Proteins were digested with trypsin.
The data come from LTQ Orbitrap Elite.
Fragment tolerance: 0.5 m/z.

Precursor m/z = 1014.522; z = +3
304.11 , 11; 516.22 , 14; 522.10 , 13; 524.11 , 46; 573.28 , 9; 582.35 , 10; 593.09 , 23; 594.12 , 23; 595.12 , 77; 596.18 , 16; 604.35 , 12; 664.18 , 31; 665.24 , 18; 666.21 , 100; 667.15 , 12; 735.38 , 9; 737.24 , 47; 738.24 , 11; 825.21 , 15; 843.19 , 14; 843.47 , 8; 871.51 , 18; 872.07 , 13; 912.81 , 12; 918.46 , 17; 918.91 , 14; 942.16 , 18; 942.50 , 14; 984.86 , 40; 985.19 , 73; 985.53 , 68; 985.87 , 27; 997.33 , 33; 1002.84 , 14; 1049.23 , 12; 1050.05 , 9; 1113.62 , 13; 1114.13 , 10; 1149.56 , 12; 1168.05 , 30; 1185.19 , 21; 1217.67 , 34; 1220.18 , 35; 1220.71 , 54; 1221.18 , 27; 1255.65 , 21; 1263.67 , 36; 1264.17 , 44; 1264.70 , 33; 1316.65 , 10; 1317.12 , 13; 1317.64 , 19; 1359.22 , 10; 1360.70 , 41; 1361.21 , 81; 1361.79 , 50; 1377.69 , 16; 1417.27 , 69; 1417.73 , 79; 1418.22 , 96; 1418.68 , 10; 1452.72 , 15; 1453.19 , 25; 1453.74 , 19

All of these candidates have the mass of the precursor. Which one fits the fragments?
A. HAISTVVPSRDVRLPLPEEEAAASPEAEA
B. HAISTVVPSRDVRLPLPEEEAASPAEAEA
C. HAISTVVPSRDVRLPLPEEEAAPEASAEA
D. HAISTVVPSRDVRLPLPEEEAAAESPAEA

Final answer: A, HAISTVVPSRDVRLPLPEEEAAASPEAEA. Per candidate, the matched b and y ions number 16 for A, 13 for B, 13 for C and 14 for D.

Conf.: 99%
What each peak is: y5 516.22, y19^2 997.33, y22^2 1168.05, y25^2 1317.64, y26^2 1360.70, y27^2 1417.27, y28^2 1453.19, b11^2 582.35, b16^2 871.51, b19^2 1049.23, b20^2 1113.62, b21^2 1149.56, b23^2 1220.18, b24^2 1264.17, b26^3 918.46, b27^3 942.16, b3-18 304.11, b18^2 or b28^3 984.86